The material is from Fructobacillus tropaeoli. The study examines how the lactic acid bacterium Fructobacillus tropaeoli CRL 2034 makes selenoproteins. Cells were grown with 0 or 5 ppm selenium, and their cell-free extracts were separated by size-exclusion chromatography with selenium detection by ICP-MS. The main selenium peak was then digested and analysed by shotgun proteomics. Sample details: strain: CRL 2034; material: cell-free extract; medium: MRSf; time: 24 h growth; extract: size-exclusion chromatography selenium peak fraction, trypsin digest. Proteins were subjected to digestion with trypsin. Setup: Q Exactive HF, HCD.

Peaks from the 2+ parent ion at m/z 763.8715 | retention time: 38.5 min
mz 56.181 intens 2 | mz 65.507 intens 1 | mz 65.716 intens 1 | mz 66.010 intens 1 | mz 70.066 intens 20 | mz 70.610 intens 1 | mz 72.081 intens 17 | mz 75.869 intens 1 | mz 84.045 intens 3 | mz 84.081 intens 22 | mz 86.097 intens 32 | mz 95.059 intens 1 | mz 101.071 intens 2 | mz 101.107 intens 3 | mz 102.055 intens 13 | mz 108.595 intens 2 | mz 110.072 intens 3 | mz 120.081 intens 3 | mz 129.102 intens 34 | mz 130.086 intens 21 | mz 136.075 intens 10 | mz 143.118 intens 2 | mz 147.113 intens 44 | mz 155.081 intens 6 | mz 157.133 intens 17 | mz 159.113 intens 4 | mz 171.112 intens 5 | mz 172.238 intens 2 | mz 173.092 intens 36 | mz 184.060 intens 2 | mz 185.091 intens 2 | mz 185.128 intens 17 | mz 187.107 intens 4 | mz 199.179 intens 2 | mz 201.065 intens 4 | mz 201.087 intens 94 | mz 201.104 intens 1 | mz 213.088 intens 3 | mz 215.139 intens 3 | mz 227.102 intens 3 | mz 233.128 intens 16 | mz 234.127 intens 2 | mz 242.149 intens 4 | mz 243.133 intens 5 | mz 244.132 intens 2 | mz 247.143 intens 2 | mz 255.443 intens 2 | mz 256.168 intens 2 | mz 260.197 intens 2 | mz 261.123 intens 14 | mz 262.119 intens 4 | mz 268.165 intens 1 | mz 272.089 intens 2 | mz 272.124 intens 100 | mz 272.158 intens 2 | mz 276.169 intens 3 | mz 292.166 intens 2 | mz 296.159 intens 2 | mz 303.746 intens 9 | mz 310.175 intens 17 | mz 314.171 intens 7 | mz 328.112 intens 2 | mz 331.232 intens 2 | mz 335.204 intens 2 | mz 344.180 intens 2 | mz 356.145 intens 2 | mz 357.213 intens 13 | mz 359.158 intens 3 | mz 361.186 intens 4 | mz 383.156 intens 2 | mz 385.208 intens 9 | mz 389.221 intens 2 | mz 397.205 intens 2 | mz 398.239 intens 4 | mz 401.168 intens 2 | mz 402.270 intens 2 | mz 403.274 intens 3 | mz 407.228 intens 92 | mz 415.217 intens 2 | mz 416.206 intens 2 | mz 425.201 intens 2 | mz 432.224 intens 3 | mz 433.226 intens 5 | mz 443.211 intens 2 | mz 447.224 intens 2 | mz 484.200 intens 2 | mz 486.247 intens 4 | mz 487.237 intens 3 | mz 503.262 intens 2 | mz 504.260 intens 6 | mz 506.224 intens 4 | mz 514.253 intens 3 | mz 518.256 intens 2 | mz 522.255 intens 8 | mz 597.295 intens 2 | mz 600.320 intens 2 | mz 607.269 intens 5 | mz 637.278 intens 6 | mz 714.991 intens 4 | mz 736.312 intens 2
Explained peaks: y1 at 147.113, y2 at 310.175, y3 at 407.228, y4 at 522.255, y5 at 637.278, b2 at 201.087, b3 at 272.124, b4 at 385.208, b5 at 514.253, y1-H2O at 129.102, y1-NH3 at 130.086, y2-H2O at 292.166, y3-H2O at 389.221, a2 at 173.092, a3 at 244.132, a4 at 357.213, int AL-CO at 157.133, int DP-CO at 185.091, int AL at 185.128, int DP at 213.088, int LE-CO at 215.139, int PY-CO at 233.128, int LE at 243.133, int PY at 261.123, int FK at 276.169, int EAL-H2O at 296.159, int EAL at 314.171, int DDP at 328.112, int LET at 344.180, int KDD at 359.158, int ALET at 415.217, int EALE at 443.211, int FKDD at 506.224, immonium P at 70.066, immonium E-H2O at 84.045, immonium K-NH3 at 84.081, immonium L/I at 86.097, immonium K at 101.107, immonium E at 102.055, immonium F at 120.081, immonium Y at 136.075
ID: AEALETFKDDPYK
ID confidence: very strong
Lower-ranked matches: n/a
Calculated mass: 1525.7300 Da | Mass error: -1.0 ppm | Share of listed intensity explained: 80% | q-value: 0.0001 | Taxon: Fructobacillus tropaeoli